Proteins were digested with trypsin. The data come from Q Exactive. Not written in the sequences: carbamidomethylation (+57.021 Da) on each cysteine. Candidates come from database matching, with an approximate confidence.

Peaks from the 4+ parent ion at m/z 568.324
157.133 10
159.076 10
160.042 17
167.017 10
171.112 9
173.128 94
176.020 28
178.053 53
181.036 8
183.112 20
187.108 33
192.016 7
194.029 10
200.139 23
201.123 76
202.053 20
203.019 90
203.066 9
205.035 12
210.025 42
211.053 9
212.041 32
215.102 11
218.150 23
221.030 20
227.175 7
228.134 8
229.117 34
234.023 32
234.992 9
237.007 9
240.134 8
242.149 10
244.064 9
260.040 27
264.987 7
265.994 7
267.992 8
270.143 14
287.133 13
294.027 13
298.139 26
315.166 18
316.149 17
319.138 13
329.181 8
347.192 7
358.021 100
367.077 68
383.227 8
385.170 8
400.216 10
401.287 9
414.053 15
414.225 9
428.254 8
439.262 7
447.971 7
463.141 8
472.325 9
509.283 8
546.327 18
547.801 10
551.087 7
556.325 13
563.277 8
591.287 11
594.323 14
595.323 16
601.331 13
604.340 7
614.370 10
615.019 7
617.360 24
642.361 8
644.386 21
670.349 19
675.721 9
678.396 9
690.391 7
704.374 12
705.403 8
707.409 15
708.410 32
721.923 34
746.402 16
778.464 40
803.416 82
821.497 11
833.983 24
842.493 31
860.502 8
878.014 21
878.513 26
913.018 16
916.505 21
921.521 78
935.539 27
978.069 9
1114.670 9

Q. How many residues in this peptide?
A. A total of 21 residues.

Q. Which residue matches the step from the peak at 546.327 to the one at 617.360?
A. The match is alanine (A): gap 71.033, residue mass 71.037.

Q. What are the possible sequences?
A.
1) IDSLSAQLSQLQKQLAAKEAK: almost certain

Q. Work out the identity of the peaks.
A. 218.150 (y2) | 347.192 (y3) | 546.327 (y5) | 617.360 (y6) | 1114.670 (y10) | 614.370 (y11 2+) | 678.396 (y12 2+) | 721.923 (y13 2+) | 778.464 (y14 2+) | 842.493 (y15 2+) | 878.014 (y16 2+) | 921.521 (y17 2+) | 978.069 (y18 2+) | 229.117 (b2) | 316.149 (b3) | 200.139 (y2-H2O) | 329.181 (y3-H2O) | 833.983 (y15-NH3 2+) | 913.018 (y17-NH3 2+) | 298.139 (b3-H2O) | 201.123 (a2) | 287.133 (internal SAQ) | 400.216 (internal LSAQ) | 878.513 (y16 2+ isotope)

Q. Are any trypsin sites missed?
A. The number of missed sites is 2: after K13 and K18.

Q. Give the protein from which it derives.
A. Prelamin-A/C (LMNA, P02545, Homo sapiens), residues 299 to 319; the same sequence is also encoded elsewhere (other genes: 1).

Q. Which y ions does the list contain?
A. y2, y3, y5, y6, y10, y11, y12, y13, y14, y15, y16, y17 and y18.

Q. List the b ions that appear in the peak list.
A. b2 and b3.